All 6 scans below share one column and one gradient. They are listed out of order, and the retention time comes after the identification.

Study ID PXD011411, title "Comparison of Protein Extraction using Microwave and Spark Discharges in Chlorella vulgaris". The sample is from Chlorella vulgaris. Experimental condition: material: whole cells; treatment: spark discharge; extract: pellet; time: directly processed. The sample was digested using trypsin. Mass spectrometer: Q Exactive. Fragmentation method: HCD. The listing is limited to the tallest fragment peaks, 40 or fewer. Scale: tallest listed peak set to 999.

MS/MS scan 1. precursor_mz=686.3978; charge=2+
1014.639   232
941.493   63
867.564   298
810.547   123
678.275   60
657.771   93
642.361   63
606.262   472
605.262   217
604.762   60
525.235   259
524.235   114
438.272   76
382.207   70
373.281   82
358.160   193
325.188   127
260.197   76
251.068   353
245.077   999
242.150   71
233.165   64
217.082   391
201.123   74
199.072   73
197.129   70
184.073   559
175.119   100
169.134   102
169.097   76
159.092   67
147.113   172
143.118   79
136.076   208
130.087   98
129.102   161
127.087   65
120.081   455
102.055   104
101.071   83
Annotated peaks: 147.113 y1, 260.197 y2, 373.281 y3, 810.547 y7, 867.564 y8, 1014.639 y9, 245.077 b2, 358.160 b3, 129.102 y1-H2O, 130.087 y1-NH3, 217.082 a2, 169.134 internal PV-CO, 197.129 internal PV, 242.150 internal QI, 325.188 internal PVQ, 382.207 internal GPVQ, 438.272 internal PVQI, 101.071 immonium Q, 102.055 immonium E, 120.081 immonium F
Possible peptides: {"DEIFGPVQIILK": "99%"}
Retention time: 137.0 min

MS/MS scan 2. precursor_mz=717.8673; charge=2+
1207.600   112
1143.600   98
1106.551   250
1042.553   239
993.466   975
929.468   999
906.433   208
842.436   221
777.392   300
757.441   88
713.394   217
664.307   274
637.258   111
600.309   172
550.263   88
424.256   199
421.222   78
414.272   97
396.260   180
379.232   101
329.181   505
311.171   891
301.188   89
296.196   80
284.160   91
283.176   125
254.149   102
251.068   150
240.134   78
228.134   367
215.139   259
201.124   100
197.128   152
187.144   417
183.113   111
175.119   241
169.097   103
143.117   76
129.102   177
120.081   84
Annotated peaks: 175.119 y1, 421.222 y3, 550.263 y4, 664.307 y5, 777.392 y6, 906.433 y7, 993.466 y8, 1106.551 y9, 1207.600 y10, 228.134 b3, 329.181 b4, 600.309 y5-CH4SO, 713.394 y6-CH4SO, 842.436 y7-CH4SO, 929.468 y8-CH4SO, 1042.553 y9-CH4SO, 1143.600 y10-CH4SO, 311.171 b4-H2O, 424.256 b5-H2O, 301.188 a4, 183.113 internal IS-H2O, 187.144 internal LT-CO, 197.128 internal LT-H2O, 201.124 internal IS, 215.139 internal LT
Possible peptides: {"GGLTISELNEM(+15.99)VR": "99%"}
Retention time: 79.0 min

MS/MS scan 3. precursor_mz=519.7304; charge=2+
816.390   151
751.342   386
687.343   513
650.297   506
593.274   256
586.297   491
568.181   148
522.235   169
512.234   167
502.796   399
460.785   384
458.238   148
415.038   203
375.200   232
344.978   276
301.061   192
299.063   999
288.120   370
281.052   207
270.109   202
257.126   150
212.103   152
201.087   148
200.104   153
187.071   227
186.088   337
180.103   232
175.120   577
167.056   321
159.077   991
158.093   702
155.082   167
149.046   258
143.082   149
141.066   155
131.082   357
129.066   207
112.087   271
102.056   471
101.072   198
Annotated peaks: 175.120 y1, 375.200 y3, 522.235 y4, 593.274 y5, 650.297 y6, 751.342 y7, 159.077 b2, 288.120 b3, 158.093 y1-NH3, 458.238 y4-CH4SO, 586.297 y6-CH4SO, 687.343 y7-CH4SO, 816.390 y8-CH4SO, 141.066 b2-H2O, 270.109 b3-H2O, 131.082 a2, 102.056 immonium E, 112.087 immonium R-NH3
Possible peptides: {"TGETGAM(+15.99)AER": "99%"}
Retention time: 6.5 min

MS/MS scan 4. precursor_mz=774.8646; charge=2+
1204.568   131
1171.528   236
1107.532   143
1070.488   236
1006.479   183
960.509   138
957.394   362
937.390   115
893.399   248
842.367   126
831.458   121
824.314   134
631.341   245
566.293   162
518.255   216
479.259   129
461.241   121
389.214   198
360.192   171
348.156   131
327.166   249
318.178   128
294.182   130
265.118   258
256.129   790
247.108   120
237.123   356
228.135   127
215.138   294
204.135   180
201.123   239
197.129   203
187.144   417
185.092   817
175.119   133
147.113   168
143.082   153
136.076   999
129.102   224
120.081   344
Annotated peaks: 147.113 y1, 294.182 y2, 566.293 y5, 842.367 y7, 957.394 y8, 1171.528 y10, 215.138 b2, 479.259 b4, 1070.488 b9, 129.102 y1-H2O, 348.156 y6-H2O 2+, 893.399 y8-CH4SO, 1006.479 y9-CH4SO, 1107.532 y10-CH4SO, 197.129 b2-H2O, 360.192 b3-H2O, 461.241 b4-H2O, 187.144 a2, 237.123 internal TY-CO, 247.108 internal TY-H2O, 265.118 internal TY, 120.081 immonium F, 136.076 immonium Y
Possible peptides: {"LTYTLDEM(+15.99)SGQFK": "99%"}
Retention time: 75.5 min

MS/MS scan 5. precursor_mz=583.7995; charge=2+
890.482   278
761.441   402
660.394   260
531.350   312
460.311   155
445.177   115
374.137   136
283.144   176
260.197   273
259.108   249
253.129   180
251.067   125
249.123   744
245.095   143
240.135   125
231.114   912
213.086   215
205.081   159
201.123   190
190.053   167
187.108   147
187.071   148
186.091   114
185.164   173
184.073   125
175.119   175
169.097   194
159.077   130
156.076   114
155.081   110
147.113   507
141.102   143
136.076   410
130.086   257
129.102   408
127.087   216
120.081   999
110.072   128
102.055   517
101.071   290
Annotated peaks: 147.113 y1, 260.197 y2, 460.311 y4, 531.350 y5, 660.394 y6, 761.441 y7, 890.482 y8, 129.102 y1-H2O, 130.086 y1-NH3, 259.108 b2-H2O, 102.055 a1, 249.123 a2, 159.077 internal AS, 201.123 internal SI, 120.081 immonium F
Possible peptides: {"EFETEASIIK": "99%"}
Retention time: 69.8 min

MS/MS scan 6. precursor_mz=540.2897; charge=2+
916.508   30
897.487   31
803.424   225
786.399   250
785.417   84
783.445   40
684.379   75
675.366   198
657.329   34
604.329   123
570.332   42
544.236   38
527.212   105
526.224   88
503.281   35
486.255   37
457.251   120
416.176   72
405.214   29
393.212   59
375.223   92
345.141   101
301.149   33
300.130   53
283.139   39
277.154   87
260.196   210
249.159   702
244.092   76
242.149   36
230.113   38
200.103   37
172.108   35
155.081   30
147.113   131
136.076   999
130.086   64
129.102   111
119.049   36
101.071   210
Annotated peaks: 147.113 y1, 260.196 y2, 375.223 y3, 503.281 y4, 604.329 y5, 675.366 y6, 803.424 y7, 916.508 y8, 277.154 b2, 405.214 b3, 129.102 y1-H2O, 130.086 y1-NH3, 486.255 y4-NH3, 785.417 y7-H2O, 786.399 y7-NH3, 393.212 y7-H2O 2+, 249.159 a2, 172.108 internal QA-CO, 200.103 internal QA, 230.113 internal TQ, 242.149 internal IQ, 244.092 internal QD, 283.139 internal QAT-H2O, 301.149 internal QAT, 345.141 internal TQD, 416.176 internal ATQD, 101.071 immonium Q, 136.076 immonium Y
Possible peptides: {"YIQATQDIK": "99%"}
Retention time: 34.9 min